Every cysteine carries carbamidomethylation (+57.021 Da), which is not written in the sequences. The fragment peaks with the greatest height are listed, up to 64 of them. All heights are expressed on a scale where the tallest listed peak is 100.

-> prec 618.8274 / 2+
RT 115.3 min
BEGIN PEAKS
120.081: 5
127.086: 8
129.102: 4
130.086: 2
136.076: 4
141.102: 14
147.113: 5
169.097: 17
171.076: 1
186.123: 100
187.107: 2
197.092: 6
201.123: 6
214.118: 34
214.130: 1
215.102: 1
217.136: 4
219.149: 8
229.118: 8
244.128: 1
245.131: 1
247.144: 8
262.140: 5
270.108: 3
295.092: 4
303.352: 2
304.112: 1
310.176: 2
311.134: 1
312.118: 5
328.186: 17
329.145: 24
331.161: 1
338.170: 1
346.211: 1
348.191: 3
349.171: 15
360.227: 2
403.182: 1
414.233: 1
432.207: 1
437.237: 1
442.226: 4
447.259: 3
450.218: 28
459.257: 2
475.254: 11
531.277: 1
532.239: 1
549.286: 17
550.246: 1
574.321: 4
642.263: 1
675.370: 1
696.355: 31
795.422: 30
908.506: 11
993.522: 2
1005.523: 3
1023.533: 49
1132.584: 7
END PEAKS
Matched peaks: none made
Candidates: unidentified
Precursor neutral mass: 1235.640 Da

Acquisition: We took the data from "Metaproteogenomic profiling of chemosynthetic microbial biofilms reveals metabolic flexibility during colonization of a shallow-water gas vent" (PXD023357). Sample conditions: organism: microbial mat metagenome (Epsilon- and Gammaproteobacteria); material: filamentous microbial biofilm; setting: shallow-water marine gas vent, about 3 m depth; extract: total protein, Laemmli buffer and urea, in-gel trypsin digest; method: label-free nanoLC-MS/MS, C18, Q Exactive HF, data-dependent acquisition. Peptides were generated by digestion with trypsin.